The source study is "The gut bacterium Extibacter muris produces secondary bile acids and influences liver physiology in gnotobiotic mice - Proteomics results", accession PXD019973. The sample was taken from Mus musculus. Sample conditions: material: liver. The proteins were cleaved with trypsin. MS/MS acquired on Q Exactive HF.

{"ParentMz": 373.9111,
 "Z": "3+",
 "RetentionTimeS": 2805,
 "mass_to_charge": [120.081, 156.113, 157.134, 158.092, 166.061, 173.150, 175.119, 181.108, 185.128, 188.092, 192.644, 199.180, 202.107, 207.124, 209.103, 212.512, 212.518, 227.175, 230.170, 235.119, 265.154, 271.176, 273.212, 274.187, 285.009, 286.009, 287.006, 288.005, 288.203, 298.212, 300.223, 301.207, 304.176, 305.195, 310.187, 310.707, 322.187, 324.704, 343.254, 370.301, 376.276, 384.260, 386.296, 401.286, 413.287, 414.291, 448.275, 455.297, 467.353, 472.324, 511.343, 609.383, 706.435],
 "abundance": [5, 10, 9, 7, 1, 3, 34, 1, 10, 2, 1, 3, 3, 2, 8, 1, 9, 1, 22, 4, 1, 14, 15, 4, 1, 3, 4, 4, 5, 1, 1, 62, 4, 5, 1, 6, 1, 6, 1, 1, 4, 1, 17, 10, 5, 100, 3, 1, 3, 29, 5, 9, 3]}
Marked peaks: 175.119 = y1; 288.203 = y2; 401.286 = y3; 472.324 = y4; 609.383 = y5; 305.195 = y5++; 706.435 = y6; 301.207 = b1; 414.291 = b2; 511.343 = b3; 324.704 = b4++; 158.092 = y1-NH3; 271.176 = y2-NH3; 384.260 = y3-NH3; 455.297 = y4-NH3; 273.212 = a1; 386.296 = a2; 157.134 = int. AI-CO; 181.108 = int. HA-CO; 185.128 = int. AI; 199.180 = int. IL-CO; 207.124 = int. PH-CO; 209.103 = int. HA; 227.175 = int. IL; 235.119 = int. PH; 298.212 = int. AIL; 322.187 = int. HAI; 230.170 = intact tag
Best hit: [TMT6plex]-ALPHAILR (high, 99%)
Mods: a TMT 6/10/11-plex tag on the N-terminus
Error: -1.1 ppm
Matched intensity: 82%
Bond coverage: 7 of 7
Precursor neutral mass: 1118.711 Da
Termini: one end was not made by the enzyme